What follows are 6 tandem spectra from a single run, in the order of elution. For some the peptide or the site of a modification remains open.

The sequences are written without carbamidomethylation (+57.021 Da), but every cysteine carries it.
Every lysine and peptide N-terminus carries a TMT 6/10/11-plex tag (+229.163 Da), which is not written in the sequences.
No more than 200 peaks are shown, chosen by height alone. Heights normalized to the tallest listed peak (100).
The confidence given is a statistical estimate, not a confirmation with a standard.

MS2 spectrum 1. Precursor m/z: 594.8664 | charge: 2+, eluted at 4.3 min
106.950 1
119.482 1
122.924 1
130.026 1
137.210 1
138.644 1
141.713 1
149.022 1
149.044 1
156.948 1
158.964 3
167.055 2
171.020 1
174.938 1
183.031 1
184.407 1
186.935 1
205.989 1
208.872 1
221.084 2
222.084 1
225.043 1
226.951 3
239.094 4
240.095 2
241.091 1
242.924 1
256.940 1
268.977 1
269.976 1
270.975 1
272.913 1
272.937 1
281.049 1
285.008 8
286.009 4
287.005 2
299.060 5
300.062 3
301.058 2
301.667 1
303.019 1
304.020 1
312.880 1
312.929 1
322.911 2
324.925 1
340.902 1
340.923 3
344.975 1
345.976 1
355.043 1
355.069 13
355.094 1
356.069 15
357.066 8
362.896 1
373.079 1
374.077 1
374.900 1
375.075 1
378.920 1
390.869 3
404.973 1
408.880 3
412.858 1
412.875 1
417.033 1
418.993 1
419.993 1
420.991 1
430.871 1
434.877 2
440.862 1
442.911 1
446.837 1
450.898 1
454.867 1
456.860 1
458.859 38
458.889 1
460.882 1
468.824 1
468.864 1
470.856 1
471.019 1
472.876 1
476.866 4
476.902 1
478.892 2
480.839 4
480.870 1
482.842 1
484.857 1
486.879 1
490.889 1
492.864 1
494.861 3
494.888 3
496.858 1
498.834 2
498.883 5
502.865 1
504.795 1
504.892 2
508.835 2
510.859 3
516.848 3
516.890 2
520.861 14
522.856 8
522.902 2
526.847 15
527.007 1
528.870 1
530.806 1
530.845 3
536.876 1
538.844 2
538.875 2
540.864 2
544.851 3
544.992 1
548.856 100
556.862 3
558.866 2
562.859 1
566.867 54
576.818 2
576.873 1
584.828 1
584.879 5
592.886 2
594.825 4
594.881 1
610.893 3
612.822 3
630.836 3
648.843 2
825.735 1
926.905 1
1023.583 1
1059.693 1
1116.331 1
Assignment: no reliable match
Observed mass: 1187.718 Da

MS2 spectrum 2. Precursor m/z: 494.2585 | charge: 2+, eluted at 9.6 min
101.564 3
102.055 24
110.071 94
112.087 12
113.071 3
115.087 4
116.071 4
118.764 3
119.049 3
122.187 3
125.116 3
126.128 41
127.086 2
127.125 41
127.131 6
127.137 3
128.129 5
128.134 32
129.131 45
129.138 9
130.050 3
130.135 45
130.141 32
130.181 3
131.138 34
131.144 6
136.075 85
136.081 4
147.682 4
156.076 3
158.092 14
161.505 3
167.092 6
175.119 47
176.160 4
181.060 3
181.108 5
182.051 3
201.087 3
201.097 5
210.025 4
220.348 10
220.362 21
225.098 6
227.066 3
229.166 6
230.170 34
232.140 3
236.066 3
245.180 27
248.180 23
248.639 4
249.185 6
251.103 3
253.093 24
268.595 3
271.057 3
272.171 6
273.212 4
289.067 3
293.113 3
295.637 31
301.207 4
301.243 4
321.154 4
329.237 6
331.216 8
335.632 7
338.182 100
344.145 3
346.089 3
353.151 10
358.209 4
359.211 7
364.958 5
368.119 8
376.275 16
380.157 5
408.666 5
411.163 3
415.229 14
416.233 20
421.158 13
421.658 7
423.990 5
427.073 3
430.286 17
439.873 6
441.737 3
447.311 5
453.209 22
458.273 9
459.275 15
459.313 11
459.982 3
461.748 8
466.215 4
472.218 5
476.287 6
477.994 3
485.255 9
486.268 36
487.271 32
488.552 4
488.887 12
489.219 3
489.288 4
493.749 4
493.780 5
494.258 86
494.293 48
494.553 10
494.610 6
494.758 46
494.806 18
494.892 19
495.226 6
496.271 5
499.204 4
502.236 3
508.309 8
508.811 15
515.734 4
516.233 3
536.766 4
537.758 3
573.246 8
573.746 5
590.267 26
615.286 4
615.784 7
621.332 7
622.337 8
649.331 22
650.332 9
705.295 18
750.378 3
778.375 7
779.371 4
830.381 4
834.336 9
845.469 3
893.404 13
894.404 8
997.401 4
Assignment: no reliable match
Observed mass: 986.502 Da
A peptide near this m/z would explain some peaks: EGAYEDHDYR, charge 3, m/z 495.23; its peaks: y1 = 175.119 | y2 = 338.182 | b2 = 416.233 | y3 = 453.209 | b3 = 487.271 | y4 = 590.267 | b4 = 650.332 | y5 = 705.295 | y6 = 834.336 | b6 = 894.404 | y7 = 997.401

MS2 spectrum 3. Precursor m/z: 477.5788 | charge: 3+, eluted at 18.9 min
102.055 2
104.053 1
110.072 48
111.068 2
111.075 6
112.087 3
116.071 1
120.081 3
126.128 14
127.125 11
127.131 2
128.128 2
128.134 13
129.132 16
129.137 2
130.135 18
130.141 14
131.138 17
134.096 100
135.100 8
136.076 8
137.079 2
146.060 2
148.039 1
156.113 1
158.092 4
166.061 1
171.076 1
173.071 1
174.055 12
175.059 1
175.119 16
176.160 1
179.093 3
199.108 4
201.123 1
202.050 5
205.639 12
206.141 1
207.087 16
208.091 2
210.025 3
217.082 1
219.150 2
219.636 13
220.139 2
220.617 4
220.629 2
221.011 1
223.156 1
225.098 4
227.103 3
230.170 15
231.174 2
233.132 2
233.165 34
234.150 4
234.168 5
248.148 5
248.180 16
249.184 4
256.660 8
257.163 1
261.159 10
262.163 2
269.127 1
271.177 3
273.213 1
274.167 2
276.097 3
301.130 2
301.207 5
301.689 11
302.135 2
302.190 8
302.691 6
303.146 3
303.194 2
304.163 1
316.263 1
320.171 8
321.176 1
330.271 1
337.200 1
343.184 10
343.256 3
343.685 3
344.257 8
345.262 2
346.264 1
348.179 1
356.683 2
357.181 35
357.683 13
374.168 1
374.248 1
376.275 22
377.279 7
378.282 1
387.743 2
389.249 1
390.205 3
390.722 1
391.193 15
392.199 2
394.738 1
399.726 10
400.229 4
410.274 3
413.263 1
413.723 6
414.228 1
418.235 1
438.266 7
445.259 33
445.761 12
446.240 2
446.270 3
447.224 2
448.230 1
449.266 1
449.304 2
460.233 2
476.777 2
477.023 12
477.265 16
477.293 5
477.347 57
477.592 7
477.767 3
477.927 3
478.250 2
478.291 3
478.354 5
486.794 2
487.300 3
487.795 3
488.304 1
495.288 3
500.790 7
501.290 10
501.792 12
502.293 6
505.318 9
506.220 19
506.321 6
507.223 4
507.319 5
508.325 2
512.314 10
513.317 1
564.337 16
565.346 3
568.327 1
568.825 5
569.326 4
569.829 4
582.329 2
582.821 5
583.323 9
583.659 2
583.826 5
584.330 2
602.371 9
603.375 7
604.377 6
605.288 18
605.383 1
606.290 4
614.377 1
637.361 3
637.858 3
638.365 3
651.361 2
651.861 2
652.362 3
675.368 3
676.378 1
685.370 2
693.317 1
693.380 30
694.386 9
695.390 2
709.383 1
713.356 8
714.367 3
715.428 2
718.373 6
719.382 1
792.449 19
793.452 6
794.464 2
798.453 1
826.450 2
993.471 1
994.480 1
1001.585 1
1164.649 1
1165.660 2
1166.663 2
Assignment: unidentified
Observed mass: 1429.715 Da

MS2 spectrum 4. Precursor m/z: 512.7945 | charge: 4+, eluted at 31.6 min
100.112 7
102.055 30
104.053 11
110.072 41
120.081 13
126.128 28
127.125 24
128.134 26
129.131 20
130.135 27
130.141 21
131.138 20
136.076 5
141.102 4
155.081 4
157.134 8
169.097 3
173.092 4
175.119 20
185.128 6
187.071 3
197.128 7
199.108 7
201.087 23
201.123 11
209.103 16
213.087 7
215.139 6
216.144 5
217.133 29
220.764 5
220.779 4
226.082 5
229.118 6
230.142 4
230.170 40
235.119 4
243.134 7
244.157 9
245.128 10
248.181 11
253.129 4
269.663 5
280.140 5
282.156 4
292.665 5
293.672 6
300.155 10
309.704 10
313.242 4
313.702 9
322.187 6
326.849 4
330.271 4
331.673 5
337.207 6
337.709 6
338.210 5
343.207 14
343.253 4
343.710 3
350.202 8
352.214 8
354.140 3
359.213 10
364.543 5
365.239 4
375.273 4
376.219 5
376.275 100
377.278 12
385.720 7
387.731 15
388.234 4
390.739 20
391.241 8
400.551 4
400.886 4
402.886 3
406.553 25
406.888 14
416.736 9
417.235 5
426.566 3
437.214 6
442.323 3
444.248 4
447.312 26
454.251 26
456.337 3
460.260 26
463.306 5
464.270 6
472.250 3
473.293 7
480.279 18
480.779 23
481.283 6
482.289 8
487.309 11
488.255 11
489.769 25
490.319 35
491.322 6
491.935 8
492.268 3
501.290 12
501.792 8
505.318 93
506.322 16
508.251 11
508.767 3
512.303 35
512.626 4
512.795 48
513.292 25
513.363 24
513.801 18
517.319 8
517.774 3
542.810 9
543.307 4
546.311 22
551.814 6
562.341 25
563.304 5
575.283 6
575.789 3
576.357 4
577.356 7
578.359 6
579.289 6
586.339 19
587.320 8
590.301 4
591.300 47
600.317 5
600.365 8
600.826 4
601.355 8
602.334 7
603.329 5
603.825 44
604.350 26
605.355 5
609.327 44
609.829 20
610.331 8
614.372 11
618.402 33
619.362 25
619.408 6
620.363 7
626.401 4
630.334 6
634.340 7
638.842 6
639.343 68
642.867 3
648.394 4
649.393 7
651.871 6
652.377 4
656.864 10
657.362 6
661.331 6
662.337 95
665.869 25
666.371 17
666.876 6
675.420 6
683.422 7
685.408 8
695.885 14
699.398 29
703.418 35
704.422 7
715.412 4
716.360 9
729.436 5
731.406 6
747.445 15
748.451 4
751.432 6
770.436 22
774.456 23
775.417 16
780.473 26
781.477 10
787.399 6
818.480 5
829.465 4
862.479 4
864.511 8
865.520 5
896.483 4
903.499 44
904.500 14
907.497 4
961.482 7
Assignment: no peptide assigned
Observed mass: 2047.149 Da
A peptide near this m/z would explain some peaks: ETMALADLAHAHDAK, charge 4, m/z 513.78; its peaks: y1 = 376.275 | y2 = 447.312 | b2 = 460.260 | y3 = 562.341 | b3 = 591.300 | b4 = 662.337 | y4 = 699.398 | y5 = 770.436 | b5 = 775.417 | y6 = 907.497 | b7 = 961.482

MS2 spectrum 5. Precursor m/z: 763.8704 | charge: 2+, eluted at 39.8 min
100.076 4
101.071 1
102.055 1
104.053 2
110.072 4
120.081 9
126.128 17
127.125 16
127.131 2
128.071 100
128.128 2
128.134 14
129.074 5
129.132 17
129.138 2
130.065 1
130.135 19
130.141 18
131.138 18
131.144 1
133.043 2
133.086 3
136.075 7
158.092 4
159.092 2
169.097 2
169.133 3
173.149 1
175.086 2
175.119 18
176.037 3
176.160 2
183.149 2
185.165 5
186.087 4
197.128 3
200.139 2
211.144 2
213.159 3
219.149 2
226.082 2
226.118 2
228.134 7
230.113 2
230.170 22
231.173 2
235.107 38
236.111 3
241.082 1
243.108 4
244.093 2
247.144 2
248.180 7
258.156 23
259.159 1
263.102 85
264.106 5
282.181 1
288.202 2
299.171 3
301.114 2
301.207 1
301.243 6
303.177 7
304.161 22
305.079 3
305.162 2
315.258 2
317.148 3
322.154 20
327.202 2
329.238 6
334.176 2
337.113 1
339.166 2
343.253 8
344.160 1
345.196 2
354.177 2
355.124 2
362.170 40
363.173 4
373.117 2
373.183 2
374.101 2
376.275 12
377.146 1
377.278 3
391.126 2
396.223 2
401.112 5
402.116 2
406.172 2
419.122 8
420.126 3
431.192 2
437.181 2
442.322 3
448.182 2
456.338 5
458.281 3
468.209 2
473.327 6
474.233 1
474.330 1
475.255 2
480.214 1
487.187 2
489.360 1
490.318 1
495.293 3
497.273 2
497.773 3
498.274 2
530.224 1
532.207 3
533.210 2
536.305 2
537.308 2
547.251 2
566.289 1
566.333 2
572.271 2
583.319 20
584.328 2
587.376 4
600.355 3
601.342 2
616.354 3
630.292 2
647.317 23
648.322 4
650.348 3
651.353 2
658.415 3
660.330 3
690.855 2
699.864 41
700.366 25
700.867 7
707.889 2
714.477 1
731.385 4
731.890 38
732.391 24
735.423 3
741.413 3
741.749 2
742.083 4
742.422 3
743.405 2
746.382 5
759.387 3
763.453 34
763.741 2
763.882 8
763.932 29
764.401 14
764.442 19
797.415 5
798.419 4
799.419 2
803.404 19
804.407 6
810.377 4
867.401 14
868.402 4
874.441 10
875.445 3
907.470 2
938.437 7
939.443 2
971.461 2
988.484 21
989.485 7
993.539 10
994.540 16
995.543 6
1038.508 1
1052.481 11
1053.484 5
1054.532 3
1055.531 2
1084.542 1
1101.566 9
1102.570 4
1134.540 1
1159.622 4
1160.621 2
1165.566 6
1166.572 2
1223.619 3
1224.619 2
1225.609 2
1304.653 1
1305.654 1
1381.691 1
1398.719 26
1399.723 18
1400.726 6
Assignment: unassigned
Observed mass: 1525.726 Da

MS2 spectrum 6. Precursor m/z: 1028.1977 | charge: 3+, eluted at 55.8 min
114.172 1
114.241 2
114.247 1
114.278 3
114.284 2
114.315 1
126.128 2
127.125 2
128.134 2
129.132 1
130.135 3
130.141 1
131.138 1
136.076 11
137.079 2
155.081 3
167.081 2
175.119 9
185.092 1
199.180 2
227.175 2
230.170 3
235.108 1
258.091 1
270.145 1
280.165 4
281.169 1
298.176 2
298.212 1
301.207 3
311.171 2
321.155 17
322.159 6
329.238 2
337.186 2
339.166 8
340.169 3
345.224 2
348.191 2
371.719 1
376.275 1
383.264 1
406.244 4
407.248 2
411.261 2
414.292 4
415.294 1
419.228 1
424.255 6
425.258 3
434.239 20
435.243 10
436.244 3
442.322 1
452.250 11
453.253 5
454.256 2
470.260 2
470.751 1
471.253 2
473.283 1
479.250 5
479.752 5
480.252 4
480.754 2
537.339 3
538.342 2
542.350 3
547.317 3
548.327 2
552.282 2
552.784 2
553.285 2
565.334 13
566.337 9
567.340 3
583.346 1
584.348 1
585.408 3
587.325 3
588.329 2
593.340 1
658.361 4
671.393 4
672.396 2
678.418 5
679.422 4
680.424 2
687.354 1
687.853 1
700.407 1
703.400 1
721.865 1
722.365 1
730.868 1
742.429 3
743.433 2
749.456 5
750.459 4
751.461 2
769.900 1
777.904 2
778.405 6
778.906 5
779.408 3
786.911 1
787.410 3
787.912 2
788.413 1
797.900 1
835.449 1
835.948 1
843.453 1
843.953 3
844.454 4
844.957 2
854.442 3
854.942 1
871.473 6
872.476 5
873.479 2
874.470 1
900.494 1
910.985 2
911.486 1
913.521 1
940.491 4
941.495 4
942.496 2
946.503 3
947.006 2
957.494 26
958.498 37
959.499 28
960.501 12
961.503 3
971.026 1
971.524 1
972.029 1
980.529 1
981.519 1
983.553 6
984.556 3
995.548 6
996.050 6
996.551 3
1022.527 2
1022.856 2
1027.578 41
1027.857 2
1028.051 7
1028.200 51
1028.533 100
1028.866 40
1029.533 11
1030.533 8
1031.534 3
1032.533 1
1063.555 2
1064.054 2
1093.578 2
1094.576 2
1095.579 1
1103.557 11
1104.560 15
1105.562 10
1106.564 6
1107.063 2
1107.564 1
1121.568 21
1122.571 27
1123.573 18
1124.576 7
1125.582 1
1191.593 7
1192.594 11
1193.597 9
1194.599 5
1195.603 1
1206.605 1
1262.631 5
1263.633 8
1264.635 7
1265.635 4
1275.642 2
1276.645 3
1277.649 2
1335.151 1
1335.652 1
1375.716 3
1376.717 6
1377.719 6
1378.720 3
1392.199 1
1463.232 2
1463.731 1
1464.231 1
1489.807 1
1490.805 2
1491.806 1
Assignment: no reliable match
Observed mass: 3081.571 Da

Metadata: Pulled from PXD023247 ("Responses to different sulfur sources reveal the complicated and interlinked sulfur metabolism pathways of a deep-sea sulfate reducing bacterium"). Derived from Oceanidesulfovibrio marinus. enzyme=trypsin. How were the spectra acquired? On Q Exactive Plus, using HCD.